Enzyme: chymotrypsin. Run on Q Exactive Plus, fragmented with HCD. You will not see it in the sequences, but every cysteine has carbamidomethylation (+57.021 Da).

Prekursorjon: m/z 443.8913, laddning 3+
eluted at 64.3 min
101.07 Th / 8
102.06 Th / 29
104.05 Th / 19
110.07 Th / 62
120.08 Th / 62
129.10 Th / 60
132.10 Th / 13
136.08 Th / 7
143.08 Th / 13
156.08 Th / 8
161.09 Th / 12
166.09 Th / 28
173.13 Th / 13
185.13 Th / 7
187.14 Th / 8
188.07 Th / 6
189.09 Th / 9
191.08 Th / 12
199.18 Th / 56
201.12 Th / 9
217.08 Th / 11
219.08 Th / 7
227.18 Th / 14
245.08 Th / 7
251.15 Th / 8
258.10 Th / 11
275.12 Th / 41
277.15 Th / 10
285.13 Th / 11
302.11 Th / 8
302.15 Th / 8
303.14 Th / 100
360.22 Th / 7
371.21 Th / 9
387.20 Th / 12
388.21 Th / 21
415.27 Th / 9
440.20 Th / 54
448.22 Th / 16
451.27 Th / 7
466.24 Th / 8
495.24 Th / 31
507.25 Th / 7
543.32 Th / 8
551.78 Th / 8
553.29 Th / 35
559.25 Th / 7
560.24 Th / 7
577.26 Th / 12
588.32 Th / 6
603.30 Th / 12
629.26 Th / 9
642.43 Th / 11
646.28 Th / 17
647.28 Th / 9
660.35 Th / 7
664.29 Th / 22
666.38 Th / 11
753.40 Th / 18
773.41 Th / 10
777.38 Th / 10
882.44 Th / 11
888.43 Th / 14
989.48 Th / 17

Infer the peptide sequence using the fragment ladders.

The precursor sits at m/z 443.8913 with charge 3+, so the neutral mass is 1328.652 Da.

We read the y series from the C-terminus, starting from water plus a proton (19.018):
y1 166.09: +147.07 = F
y2 303.14: +137.05 = H
y3 440.20: +137.06 = H
y4 553.29: +113.09 = L/I
y6 753.40: +200.11 = possibly L/I + S, or T + V
y7 882.44: +129.04 = E
Mass difference, last y ion to MH+: 447.22 = an open gap

b ions, from the N-terminus, starting at a proton (1.007):
b? 448.22: +447.21 = an open gap
b? 577.26: +129.04 = E
b? 664.29: +87.03 = S
b? 777.38: +113.09 = L/I

Result: {447.21}ESLLHHF, incomplete where a mass is shown. Each L may be isoleucine.

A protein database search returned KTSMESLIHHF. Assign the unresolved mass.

447.21 Da is KTSM, whose residues add up to 447.215.
Whole peptide: calculated 1328.655 Da, measured 1328.652.

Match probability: 0.99
Assigned peaks: 102.06 Imm-E; 104.05 Imm-M; 110.07 Imm-H; 120.08 Imm-F; 161.09 int(TS-CO); 166.09 y1; 173.13 int(SL-CO); 189.09 int(TS); 191.08 int(SM-CO); 199.18 int(LI-CO); 201.12 int(SL); 217.08 int(ES); 219.08 int(SM); 227.18 int(LI); 251.15 int(IH); 275.12 int(HH); 277.15 y4 2+; 285.13 y2-H2O; 303.14 y2; 388.21 int(IHH); 440.20 y3; 448.22 b4; 451.27 int(SLIH); 507.25 y8 2+; 553.29 y4; 559.25 b5-H2O; 560.24 b5-NH3; 577.26 b5; 646.28 b6-H2O; 664.29 b6; 753.40 y6; 777.38 b7; 882.44 y7